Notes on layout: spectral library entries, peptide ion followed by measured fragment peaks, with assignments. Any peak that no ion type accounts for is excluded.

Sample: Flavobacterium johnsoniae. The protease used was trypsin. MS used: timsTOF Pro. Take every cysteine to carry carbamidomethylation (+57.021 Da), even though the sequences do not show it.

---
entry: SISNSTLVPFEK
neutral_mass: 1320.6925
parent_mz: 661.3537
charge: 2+
peaks:
- [288.153, 46, "b3"]
- [471.216, 46, "b5-18"]
- [489.237, 47, "b5"]
- [502.266, 63, "y4-18"]
- [503.240, 122, "y4-17"]
- [520.278, 1000, "y4"]
- [602.314, 119, "y5-17"]
- [619.342, 233, "y5"]
- [652.348, 66, "precursor-18^2+"]
- [685.344, 63, "b7-18"]
- [732.431, 230, "y6"]
- [784.411, 232, "b8-18"]
- [833.473, 188, "y7"]
- [920.496, 46, "y8"]
- [1034.556, 103, "y9"]
- [1103.560, 244, "y10-18"]
- [1121.583, 543, "y10"]
Assignment confidence: 99%